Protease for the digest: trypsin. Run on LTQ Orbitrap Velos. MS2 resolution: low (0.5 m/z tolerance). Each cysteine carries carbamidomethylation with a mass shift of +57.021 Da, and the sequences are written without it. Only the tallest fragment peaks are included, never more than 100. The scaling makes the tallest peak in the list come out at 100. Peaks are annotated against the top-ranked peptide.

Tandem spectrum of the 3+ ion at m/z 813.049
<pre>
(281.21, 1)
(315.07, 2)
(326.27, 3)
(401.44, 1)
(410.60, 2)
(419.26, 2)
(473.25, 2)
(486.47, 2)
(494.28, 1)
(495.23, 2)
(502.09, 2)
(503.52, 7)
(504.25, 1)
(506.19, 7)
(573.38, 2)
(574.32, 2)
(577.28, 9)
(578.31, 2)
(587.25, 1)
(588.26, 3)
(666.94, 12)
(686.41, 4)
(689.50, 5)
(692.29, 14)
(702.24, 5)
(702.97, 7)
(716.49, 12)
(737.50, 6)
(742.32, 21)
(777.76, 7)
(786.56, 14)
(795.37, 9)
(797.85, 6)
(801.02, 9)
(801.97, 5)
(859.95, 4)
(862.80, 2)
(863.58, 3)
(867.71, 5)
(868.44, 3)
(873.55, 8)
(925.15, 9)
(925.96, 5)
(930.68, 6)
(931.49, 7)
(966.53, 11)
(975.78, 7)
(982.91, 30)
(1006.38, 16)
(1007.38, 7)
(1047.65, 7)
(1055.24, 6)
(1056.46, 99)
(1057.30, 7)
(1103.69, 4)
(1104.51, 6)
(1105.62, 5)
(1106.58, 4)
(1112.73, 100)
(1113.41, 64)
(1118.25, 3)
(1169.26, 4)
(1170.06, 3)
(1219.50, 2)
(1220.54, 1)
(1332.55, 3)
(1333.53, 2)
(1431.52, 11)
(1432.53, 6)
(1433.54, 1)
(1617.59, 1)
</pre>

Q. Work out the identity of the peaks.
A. 419.26 is y3 +SFR(+10), 506.19 is y4 +S, 577.28 is y5 +A, 692.29 is y6 +D, 1006.38 is y8 +WQ, 686.41 is y11++ +HEV, 925.15 is y15++, 982.91 is y16++ +D, 1056.46 is y17++ +F, 1112.73 is y18++ +I, 326.27 is b3 +VLI, 473.25 is b4 +F, 588.26 is b5 +D, 1332.55 is b11, 666.94 is b11++, 1431.52 is b12 +V, 716.49 is b12++, 873.55 is b14++ +WQ, 966.53 is b16++ +DA, 578.31 is y5 iso1, 1007.38 is y8 iso1, 1333.53 is b11 iso1, 1432.53 is b12 iso1

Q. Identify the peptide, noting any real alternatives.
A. VLIFDDSFEHEVWQDASSFR(+10), 99%